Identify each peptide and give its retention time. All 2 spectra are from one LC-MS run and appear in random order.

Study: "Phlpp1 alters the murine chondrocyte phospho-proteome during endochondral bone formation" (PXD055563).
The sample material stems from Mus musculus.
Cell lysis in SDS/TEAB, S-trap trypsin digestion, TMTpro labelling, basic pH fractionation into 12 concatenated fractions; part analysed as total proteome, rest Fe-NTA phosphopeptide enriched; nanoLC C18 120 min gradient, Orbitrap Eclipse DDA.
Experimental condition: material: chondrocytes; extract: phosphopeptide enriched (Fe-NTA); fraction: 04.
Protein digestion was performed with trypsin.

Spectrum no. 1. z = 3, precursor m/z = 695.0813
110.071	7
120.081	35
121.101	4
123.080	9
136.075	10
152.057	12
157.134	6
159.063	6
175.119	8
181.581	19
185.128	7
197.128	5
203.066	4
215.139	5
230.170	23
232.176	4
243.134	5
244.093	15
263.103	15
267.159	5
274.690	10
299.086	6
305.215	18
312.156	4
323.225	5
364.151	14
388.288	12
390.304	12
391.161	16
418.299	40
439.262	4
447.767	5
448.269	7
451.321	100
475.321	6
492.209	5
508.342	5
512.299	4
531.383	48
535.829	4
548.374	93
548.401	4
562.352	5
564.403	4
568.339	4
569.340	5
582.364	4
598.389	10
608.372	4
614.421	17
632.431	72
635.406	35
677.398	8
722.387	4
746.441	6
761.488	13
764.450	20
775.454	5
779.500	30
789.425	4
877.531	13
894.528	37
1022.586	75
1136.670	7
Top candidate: (+304.21)-ILTFDQLALESPK(+304.21)
How sure: confident, 99%
Other possibilities: none close
Peak labels: 451.321 is y1 +K(+304.21), 548.374 is y2 +P, 274.690 is y2^2, 635.406 is y3 +S, 764.450 is y4 +E, 877.531 is y5 +L, 418.299 is b1 +(+304.21)-I, 531.383 is b2 +L, 632.431 is b3 +T, 779.500 is b4 +F, 894.528 is b5 +D, 1022.586 is b6 +Q, 746.441 is y4-H2O, 614.421 is b3-H2O, 761.488 is b4-H2O, 390.304 is a1, 157.134 is LA-CO internal, 185.128 is LA internal, 197.128 is LT-H2O internal, 215.139 is LT internal, 243.134 is LE internal, 244.093 is DQ internal, 263.103 is FD internal, 364.151 is TFD internal, 391.161 is FDQ internal, 492.209 is TFDQ internal, 120.081 is immonium F, 305.215 is tag ion
Recorded at 115.2 min

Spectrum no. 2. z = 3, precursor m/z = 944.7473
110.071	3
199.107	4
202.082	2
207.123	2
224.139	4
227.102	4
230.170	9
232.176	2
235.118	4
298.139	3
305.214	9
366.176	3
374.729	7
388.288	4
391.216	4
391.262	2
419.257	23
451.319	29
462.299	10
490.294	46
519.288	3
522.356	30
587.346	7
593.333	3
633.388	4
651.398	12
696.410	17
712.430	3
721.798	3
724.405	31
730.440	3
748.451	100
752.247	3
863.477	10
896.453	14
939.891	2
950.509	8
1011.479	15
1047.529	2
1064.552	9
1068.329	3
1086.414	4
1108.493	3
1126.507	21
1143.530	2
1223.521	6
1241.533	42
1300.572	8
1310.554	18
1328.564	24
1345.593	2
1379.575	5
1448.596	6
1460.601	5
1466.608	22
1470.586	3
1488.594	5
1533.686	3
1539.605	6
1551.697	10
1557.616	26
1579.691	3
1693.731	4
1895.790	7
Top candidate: (+304.21)-NAPHGDDDDSC(+57.02)S(+79.97)INSDPEAK(+304.21)
How sure: confident, 98%
Other possibilities: none close
Peak labels: 451.319 is y1 +K(+304.21), 522.356 is y2 +A, 651.398 is y3 +E, 748.451 is y4 +P, 374.729 is y4^2, 863.477 is y5 +D, 950.509 is y6 +S, 1064.552 is y7 +N, 419.257 is b1 +(+304.21)-N, 490.294 is b2 +A, 587.346 is b3 +P, 724.405 is b4 +H, 391.216 is b5^2 +G, 896.453 is b6 +D, 1011.479 is b7 +D, 1126.507 is b8 +D, 1241.533 is b9 +D, 1328.564 is b10 +S, 1488.594 is b11 +C(+57.02), 633.388 is y3-H2O, 730.440 is y4-H2O, 1047.529 is y7-NH3, 1108.493 is b8-H2O, 1223.521 is b9-H2O, 1310.554 is b10-H2O, 1470.586 is b11-H2O, 1557.616 is b12-H3PO4, 391.262 is a1, 462.299 is a2, 696.410 is a4, 1300.572 is a10, 1460.601 is a11, 199.107 is PE-CO internal, 202.082 is NS internal, 207.123 is PH-CO internal, 227.102 is PE internal, 235.118 is PH internal, 298.139 is PEA internal, 110.071 is immonium H, 305.214 is tag ion
Recorded at 47.8 min